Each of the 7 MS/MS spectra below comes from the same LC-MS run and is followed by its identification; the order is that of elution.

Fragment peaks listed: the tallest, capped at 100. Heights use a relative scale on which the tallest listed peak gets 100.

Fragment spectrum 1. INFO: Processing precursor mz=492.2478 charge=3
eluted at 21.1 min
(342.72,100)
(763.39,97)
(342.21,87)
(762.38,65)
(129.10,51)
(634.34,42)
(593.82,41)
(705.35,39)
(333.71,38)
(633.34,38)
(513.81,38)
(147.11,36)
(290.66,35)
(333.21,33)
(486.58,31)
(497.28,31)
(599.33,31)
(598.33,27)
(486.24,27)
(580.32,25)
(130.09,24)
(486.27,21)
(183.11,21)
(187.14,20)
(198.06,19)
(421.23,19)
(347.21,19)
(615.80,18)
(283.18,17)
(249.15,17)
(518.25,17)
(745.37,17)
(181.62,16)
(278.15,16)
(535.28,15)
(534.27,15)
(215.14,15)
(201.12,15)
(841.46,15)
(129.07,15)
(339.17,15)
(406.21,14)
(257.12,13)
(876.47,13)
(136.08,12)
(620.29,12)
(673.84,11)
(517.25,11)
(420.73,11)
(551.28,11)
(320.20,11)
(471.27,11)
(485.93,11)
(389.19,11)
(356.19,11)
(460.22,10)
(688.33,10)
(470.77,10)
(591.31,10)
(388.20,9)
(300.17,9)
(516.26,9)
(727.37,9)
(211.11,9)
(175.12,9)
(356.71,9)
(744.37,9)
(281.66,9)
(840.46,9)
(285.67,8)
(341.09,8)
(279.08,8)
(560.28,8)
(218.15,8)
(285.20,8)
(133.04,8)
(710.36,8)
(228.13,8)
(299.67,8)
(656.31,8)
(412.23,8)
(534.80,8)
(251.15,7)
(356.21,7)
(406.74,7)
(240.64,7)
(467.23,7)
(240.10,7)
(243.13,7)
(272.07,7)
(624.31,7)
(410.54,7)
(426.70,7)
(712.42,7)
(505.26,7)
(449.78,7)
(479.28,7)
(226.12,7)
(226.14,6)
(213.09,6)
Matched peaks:
y1-18	129.10
y1-17	130.09
imm. C(cam)	133.04
y1	147.11
y2-17	201.12
y2	218.15
b2-17	272.07
y8^2	449.78
precursor-18^3	486.24
precursor-18^3 isotope	486.58
y10^2	513.81
y11^2	593.82
b11-18^2	620.29
y12^2	673.84
Proposed peptide: QC(cam)C(cam)GARPQVLSAK
ID confidence: probable
Apparently also in the isolation window: RKPDTIEVQQMK [z=3] - y2 278.15, b2 285.20, y3 406.21, b4 497.28, y4 534.27, b5 598.33, y5 633.34, y6 762.38, b7 840.46

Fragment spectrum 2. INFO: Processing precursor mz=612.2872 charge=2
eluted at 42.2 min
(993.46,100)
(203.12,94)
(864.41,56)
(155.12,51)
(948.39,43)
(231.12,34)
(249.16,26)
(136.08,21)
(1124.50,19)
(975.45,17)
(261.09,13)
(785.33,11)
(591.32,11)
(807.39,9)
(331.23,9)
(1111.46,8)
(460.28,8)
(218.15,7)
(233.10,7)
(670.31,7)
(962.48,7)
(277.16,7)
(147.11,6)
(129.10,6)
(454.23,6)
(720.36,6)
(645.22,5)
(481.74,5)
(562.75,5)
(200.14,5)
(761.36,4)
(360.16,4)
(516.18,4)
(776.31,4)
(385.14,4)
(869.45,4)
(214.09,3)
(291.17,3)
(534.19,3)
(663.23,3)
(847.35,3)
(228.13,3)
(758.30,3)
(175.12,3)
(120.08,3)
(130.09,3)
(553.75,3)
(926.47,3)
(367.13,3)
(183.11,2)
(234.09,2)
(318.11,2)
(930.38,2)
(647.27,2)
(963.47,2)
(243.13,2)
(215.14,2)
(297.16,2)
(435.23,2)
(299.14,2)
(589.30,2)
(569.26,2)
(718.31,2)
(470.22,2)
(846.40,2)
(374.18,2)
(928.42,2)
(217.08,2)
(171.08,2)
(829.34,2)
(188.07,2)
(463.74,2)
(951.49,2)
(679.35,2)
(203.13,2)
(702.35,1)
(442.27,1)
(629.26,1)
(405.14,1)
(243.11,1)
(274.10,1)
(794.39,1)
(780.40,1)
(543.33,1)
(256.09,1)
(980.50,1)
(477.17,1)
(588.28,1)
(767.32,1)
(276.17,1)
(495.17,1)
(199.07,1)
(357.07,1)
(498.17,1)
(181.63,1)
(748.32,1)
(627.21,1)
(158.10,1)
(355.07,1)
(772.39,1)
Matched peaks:
y1-18	129.10
y1-17	130.09
y1	147.11
internal SE-18	199.07
y2-18	200.14
a2	203.12
internal EL-28	215.14
internal SE	217.08
y2	218.15
b2	231.12
internal ME-28	233.10
internal EL	243.13
internal EGS-18	256.09
internal ME	261.09
internal EGS	274.10
internal MEG	318.11
y3	331.23
b3	360.16
internal MEL	374.18
internal MEGS	405.14
y4-18	442.27
y4	460.28
internal SEME	477.17
y10-18^2	553.75
y10^2	562.75
y5	591.32
y6-18	702.35
y6	720.36
y7	807.39
y8-18	846.40
y8	864.41
y9-18	975.45
y9	993.46
y10	1124.50
Proposed peptide: VMEGSEMELAK
ID confidence: secure
Apparently also in the isolation window: LYYDTDYGSK [z=2] - b2 277.16, y3 291.17, y4 454.23, y5 569.26, y6 670.31, y7 785.33, y8 948.39, y9 1111.46

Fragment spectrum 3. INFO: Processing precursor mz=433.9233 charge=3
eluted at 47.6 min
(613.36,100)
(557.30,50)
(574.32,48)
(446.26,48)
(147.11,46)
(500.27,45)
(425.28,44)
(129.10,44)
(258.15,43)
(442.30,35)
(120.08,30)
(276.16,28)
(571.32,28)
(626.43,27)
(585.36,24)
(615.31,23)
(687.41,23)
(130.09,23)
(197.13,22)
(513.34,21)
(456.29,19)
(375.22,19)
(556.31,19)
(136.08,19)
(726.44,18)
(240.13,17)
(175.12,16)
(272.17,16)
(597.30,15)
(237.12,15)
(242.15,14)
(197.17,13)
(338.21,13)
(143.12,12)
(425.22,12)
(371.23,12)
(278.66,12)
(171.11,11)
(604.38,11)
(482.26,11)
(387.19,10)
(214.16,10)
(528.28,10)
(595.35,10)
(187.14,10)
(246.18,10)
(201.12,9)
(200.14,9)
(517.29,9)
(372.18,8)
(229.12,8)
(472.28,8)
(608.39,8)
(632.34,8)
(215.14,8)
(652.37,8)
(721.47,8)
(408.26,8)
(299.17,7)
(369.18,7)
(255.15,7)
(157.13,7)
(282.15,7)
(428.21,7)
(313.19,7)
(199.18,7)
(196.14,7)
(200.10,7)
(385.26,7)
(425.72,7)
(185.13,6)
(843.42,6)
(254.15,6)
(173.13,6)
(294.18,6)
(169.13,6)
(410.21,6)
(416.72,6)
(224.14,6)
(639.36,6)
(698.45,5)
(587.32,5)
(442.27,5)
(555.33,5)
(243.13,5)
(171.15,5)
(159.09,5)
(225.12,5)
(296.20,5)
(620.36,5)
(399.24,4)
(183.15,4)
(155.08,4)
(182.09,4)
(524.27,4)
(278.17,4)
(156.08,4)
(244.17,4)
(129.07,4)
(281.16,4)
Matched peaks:
y1-18	129.10
y1-17	130.09
y1	147.11
b2-18	240.13
b2	258.15
y2	276.16
y5-18^2	278.66
internal QAV	299.17
internal IQA	313.19
b3-18	369.18
internal EEL	372.18
y3	375.22
b3	387.19
internal QAVE	428.21
y4	446.26
b4-18	482.26
b4	500.27
y5-18	556.31
y5-17	557.30
y5	574.32
a5	585.36
b5-18	595.35
b5	613.36
y6	687.41
a6	698.45
b6	726.44
Proposed peptide: KEELLIQAVEK
ID confidence: secure

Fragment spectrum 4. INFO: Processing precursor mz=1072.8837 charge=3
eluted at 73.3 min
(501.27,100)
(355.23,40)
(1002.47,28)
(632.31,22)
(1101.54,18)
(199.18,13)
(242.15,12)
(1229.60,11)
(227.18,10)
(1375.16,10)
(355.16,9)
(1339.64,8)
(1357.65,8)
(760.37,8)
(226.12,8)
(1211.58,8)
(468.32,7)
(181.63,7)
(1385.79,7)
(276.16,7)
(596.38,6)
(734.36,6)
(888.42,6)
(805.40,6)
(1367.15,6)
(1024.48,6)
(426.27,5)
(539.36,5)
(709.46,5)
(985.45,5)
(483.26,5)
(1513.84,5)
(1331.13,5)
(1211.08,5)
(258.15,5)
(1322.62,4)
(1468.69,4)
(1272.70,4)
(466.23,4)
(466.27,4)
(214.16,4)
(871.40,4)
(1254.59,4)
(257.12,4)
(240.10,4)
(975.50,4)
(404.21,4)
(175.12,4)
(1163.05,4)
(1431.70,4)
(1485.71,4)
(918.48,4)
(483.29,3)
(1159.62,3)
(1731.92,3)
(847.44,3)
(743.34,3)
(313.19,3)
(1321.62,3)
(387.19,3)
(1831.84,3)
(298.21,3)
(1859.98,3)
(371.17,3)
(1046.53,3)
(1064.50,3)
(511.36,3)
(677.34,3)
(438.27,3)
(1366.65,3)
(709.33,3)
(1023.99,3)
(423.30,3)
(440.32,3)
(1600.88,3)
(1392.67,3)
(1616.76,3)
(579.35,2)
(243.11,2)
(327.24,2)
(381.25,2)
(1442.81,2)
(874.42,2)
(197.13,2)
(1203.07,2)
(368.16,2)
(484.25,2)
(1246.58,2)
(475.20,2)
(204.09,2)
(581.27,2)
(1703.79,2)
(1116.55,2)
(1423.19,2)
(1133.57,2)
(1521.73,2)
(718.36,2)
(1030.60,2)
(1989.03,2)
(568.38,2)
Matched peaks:
a2	199.18
internal LQ-28	214.16
internal PQ	226.12
b2	227.18
internal LQ	242.15
internal NQ	243.11
internal QQ	257.12
y2-18	258.15
y2	276.16
internal QIA	313.19
a3	327.24
internal PQE	355.16
b3	355.23
internal NQQ	371.17
y3-17	387.19
y3	404.21
internal LQIA	426.27
a4	440.32
b4	468.32
internal SMQQ	475.20
y4-18	483.26
internal QQQV	484.25
y4	501.27
a5	511.36
b5	539.36
a6	568.38
b6-17	579.35
b6	596.38
y5	632.31
b7	709.46
y12-18^2	734.36
y6-17	743.34
y6	760.37
y7-17	871.40
y7	888.42
y8-17	985.45
y8	1002.47
b10	1030.60
y9	1101.54
y22^2	1211.08
y10-18	1211.58
y10	1229.60
y23^2	1254.59
b13	1272.70
y25-17^2	1331.13
y25^2	1339.64
y11	1357.65
y26-17^2	1366.65
y26-17^2 isotope	1367.15
y26^2	1375.16
b14	1385.79
y27-17^2	1423.19
y27^2	1431.70
b15	1442.81
y12-17	1468.69
y12	1485.71
b16	1513.84
b17	1600.88
y13	1616.76
y14	1703.79
b18	1731.92
y16	1831.84
b19	1859.98
Proposed peptide: LLQIAGISPHGNALGASMQQQVNQQMPQEK
ID confidence: secure

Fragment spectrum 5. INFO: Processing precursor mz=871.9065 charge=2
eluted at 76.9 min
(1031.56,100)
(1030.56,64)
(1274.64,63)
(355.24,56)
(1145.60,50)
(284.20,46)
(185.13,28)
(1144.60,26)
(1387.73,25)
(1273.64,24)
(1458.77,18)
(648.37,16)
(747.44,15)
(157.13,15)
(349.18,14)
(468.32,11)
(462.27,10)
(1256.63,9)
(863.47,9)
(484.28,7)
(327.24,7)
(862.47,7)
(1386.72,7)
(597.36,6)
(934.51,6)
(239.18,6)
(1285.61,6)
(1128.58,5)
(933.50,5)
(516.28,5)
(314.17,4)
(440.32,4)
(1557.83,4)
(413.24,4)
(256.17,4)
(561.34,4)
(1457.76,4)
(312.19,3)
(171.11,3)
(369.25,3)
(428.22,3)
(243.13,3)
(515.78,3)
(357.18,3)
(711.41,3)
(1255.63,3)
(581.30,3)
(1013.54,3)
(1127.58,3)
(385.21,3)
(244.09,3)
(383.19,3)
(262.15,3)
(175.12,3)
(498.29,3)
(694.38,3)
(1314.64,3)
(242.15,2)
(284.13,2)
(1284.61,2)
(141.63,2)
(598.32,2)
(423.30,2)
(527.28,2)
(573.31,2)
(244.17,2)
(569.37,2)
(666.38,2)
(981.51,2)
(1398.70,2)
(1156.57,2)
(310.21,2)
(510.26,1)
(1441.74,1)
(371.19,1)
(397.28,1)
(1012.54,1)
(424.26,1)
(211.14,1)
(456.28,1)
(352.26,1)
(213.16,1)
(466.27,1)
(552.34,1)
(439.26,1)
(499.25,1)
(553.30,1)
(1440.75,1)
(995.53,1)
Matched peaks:
y2	244.17
y8	981.51
y9	1128.58
y11	1314.64
Proposed peptide: ANDGAGEFSTWVTYPK
ID confidence: probable
Apparently also in the isolation window: AIVAIENPADVSVISSR [z=2] - y1 175.12, b2 185.13, y2 262.15, b3 284.20, y3 349.18, b4 355.24, y4 462.27, b5 468.32, y5 561.34, b6 597.36, y6 648.37, b7 711.41, y7 747.44, y8 862.47, y9 933.50, y10 1030.56, y11 1144.60, y12 1273.64, y13 1386.72, y14 1457.76

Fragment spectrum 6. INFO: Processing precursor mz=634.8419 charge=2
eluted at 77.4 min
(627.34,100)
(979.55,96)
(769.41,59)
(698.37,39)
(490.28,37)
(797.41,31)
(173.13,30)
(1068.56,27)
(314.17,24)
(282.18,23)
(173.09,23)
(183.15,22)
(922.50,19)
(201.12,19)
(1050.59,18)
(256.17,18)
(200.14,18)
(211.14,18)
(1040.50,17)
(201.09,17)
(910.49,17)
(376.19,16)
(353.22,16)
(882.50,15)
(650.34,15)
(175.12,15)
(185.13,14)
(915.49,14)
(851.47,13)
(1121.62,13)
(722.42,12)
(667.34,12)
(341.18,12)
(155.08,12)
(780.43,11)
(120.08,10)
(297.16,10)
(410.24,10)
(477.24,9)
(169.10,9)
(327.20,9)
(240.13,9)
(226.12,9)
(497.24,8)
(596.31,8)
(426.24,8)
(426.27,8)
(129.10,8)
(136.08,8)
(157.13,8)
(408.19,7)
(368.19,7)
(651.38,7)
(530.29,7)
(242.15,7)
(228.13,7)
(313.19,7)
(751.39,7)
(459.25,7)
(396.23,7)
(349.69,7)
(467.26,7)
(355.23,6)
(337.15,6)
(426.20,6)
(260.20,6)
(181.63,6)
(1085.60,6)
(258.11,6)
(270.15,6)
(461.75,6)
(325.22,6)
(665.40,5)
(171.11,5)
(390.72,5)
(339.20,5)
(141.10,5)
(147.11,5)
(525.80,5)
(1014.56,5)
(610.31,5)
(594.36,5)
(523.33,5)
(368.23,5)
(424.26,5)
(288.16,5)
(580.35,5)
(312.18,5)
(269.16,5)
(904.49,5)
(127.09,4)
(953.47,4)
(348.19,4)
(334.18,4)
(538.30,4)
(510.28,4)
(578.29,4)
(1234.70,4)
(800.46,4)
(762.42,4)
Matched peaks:
imm. F	120.08
y1-18	129.10
y1	147.11
a2	173.13
b2	201.12
b3-18	270.15
b3	288.16
b4-18	341.18
y4-17	459.25
y6	650.34
y7	797.41
y8	910.49
y10	1068.56
Proposed peptide: SLSALFSSELSK
ID confidence: probable

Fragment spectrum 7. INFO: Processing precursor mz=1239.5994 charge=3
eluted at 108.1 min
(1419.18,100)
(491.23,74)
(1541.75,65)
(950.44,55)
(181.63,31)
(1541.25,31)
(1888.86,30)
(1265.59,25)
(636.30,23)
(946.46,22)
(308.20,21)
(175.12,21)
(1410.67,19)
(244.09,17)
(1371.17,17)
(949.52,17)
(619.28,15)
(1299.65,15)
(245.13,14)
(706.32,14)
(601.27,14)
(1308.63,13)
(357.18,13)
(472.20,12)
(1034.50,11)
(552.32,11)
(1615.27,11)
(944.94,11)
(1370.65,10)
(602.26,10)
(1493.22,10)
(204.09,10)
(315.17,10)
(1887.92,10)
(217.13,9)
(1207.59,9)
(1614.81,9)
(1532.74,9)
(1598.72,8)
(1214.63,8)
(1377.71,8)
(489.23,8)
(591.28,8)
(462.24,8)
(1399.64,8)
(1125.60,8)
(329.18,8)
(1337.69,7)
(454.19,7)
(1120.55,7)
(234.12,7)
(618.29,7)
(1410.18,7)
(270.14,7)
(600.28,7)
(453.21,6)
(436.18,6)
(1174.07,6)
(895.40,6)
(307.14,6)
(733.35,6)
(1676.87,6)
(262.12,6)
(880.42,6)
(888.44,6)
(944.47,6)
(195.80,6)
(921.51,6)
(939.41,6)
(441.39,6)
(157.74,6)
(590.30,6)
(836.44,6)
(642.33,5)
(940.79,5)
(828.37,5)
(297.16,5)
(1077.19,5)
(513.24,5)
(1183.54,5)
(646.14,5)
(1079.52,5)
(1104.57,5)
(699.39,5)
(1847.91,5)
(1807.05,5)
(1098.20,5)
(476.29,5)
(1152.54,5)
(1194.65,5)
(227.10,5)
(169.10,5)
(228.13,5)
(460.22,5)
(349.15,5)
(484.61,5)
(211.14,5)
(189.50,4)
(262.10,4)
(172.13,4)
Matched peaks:
internal PA	169.10
internal PL	211.14
internal FP-28	217.13
internal LN	228.13
internal NF-28	234.12
b3-18	244.09
internal FP	245.13
b3	262.10
internal NF	262.12
internal SLN-18	297.16
y2	307.14
internal PPL	308.20
internal SLN	315.17
b4-18	357.18
internal PFSQ	460.22
internal SLNF	462.24
b5-17	472.20
internal PPLPA	476.29
b5	489.23
y4	491.23
internal PFPPL	552.32
y5-18	601.27
y5-17	602.26
b6-18	618.29
y5	619.28
b6	636.30
internal PAMTQL	642.33
y6	706.32
b7	733.35
b8	880.42
y18^2	944.94
y8	950.44
y10	1120.55
y11	1207.59
y24^2	1265.59
y12	1308.63
b13-18	1337.69
y26^2	1370.65
y27-18^2	1410.18
y27-17^2	1410.67
y27^2	1419.18
y29-17^2	1532.74
y29^2	1541.25
y29^2 isotope	1541.75
y18	1888.86
Proposed peptide: SSSLNFPFPPLPAMTQLPGHSSDTSGLPFSQPSC(cam)K
ID confidence: probable

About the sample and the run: organism=Cricetulus griseus. Conditions of this sample: strain: CHO-K1GS (non-antibody producing); material: cell pellet; medium: CD FortiCHO with 4 mM L-glutamine; treatment: cycloheximide before harvest; dose: 100 µg/ml for 5 min; time: 96 h (exponential phase). The proteins were cleaved with trypsin. How were the spectra acquired? On Orbitrap Eclipse, using HCD.